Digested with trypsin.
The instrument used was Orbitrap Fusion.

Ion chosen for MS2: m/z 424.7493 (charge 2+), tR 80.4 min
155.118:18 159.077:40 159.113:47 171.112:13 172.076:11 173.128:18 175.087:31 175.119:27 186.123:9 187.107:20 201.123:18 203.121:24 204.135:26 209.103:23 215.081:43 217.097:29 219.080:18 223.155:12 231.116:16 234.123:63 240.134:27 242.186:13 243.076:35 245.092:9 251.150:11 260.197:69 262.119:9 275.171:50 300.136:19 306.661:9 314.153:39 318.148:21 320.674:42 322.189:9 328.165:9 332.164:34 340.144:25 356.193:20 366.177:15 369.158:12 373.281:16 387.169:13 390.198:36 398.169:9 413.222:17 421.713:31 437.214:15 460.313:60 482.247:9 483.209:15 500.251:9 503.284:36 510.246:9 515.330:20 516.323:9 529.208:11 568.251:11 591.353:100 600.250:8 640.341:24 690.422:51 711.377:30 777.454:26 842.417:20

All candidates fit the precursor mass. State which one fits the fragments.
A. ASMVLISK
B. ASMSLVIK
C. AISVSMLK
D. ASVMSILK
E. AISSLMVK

Option: D; peptide: ASVMSILK. Compare the matched b and y ions: 4 for A, 4 for B, 2 for C, 7 for D and 1 for E.

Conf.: near certain, 99%
Ions assigned: 159.077 -> b2, 240.134 -> b3-H2O, 242.186 -> y2-H2O, 260.197 -> y2, 300.136 -> internal-SVM-H2O, 314.153 -> internal-MSI-H2O, 318.148 -> internal-SVM, 332.164 -> internal-MSI, 373.281 -> y3, 460.313 -> y4, 591.353 -> y5, 690.422 -> y6, 777.454 -> y7
Likely co-fragmented peptide: NFGIMAHIDAGK, 3+, precursor 425.22. Ions: 204.135 -> y2, 262.119 -> b2, 275.171 -> y3, 390.198 -> y4, 503.284 -> y5, 640.341 -> y6, 711.377 -> y7, 842.417 -> y8